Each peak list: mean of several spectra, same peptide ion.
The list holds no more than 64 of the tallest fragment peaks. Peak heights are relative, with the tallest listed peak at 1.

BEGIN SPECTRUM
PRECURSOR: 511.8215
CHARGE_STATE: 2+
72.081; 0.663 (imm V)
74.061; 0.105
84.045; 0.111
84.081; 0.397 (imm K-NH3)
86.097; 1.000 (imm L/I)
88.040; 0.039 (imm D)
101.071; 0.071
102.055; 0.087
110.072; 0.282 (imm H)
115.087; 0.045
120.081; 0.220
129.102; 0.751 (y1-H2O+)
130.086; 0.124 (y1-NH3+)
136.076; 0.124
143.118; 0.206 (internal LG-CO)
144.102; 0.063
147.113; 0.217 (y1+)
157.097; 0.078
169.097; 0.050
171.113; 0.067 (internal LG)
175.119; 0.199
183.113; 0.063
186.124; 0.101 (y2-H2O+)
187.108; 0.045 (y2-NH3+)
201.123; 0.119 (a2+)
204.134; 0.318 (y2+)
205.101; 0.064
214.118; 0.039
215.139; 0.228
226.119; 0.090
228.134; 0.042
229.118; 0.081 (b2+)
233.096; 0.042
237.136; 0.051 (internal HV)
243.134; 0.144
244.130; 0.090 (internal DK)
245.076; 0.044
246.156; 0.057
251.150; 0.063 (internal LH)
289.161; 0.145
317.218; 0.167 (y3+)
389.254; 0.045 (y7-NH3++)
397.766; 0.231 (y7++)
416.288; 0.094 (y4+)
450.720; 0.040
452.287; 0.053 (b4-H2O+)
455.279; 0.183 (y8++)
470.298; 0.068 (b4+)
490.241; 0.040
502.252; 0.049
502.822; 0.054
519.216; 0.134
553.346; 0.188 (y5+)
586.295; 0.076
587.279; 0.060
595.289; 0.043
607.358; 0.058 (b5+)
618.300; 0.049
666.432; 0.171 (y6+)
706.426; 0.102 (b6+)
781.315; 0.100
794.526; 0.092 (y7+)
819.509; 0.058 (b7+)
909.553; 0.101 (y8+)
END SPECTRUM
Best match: LDKLHVLGK
Probability correct: 99%
Chemical formula: C47H83N13O12
Monoisotopic mass: 1021.6284 Da
Share of listed intensity explained: 69%
Cleavages seen: 8 of 8
From protein: Quinone-dependent D-lactate dehydrogenase (dld, P06149)
Location: 104-112
Taxon: Escherichia coli

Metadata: Sample origin: Escherichia coli. Fragmentation = HCD.